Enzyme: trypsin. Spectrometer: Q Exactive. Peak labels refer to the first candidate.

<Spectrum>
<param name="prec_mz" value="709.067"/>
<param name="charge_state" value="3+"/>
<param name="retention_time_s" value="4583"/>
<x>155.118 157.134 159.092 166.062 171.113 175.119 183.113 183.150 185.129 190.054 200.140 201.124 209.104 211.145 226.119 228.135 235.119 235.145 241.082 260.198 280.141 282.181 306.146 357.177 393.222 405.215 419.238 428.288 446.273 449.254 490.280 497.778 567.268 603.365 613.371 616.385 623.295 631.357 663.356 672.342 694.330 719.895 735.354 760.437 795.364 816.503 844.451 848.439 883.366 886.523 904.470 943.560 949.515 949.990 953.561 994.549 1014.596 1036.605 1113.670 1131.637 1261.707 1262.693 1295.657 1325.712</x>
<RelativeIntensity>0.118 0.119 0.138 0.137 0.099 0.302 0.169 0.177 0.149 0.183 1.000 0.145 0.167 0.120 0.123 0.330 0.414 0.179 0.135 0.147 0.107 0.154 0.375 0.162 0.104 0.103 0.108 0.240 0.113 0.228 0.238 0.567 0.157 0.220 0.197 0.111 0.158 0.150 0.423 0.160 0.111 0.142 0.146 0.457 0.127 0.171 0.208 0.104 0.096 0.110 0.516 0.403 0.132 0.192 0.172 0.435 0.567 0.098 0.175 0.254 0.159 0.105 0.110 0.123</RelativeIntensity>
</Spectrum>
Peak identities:
y_2 260.198
y_4 428.288
y_6 613.371
y_7 760.437
y_8 2+ 449.254
y_9 994.549
y_9 2+ 497.778
y_11 1295.657
y_17 2+ 949.515
b_10 1131.637
b_2-NH3 211.145
internal-AHA 280.141
internal-PIA 282.181
internal-PIAH 419.238
internal-PIAHA 490.280
internal-PHFGQ 567.268
internal-PIAHAI 603.365
immonium W 159.092
Assignment: VKPIAHAIWDPHFGQPAIK, probability 99%
Modifications: none | Chemical formula: C102H153N27O23 | Share of listed intensity explained: 30% | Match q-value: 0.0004 | Measured neutral mass: 2124.179 Da | Residues whose order the peaks leave open: V1-K2, P3-I8, W9-D10, G14-Q15, P16-A17, I18-K19